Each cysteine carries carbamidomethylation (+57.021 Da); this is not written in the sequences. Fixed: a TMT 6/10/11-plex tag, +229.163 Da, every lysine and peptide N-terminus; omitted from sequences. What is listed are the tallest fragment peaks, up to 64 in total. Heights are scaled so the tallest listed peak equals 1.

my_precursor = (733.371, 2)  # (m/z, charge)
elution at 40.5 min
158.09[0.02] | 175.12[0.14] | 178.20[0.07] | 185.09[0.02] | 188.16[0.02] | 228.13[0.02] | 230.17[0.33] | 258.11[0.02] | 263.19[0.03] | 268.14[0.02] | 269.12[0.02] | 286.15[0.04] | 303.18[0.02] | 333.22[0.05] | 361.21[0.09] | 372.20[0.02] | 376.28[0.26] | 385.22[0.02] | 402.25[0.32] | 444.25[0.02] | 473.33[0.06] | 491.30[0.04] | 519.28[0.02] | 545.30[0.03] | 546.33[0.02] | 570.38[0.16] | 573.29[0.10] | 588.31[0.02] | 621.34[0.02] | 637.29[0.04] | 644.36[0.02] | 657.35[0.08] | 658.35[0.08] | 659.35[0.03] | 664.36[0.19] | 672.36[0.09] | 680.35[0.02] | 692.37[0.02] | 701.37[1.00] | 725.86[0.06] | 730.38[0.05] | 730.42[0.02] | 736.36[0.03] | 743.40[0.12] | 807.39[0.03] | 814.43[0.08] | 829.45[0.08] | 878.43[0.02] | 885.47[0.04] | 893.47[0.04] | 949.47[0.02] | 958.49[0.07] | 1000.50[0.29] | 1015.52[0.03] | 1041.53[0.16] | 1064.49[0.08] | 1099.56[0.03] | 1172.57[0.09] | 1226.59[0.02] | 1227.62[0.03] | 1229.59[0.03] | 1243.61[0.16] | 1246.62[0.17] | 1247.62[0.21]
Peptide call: MM[+15.9949]EVAAADVQR
Conf.: secure
Modified residues: oxidation on M2; Chemical formula: C57[13C]4H105N16[15N]O20S2; Calculated monoisotopic mass: 1464.7268 Da; Cleavages seen: 10 of 10; Protein match: Cytosolic non-specific dipeptidase (Cndp2, Q9D1A2); Protein's organism: Mus musculus; Observed mass: 1464.727 Da
Annotation: 701.37 parent-CH4SO(2+), 230.17 intact tag, 402.25 y3, 1000.50 b8-CH4SO, 1041.53 y10-CH4SO, 175.12 y1, 743.40 b5-CH4SO, 573.29 b3-CH4SO, 672.36 b4-CH4SO, 361.21 b1, 814.43 b6-CH4SO, 829.45 y8, 1064.49 b8, 958.49 y9, 730.38 y7, 333.22 a1, 885.47 b7-CH4SO, 286.15 y2-NH3, 637.29 b3, 736.36 b4, 807.39 b5, 659.35 y6, 1227.62 b10-CH4SO, 1099.56 b9-CH4SO, 444.25 b2-CH4SO, 258.11 internal AAD, 303.18 y2, 385.22 y3-NH3, 949.47 b7, 588.31 y5, 878.43 b6, 158.09 y1-NH3

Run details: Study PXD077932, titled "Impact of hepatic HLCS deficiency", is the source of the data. Taxonomy: Mus musculus. Sample details: run type: fraction series; material: liver; genotype: Hlcs floxed; time: 24 h fasted; tmt mix: eGFP-injected control and iCre-injected Hlcs liver knockout; fraction: 24. Proteins were subjected to digestion with trypsin. The fragmentation method was HCD, and the measurements were made on Orbitrap Fusion Lumos.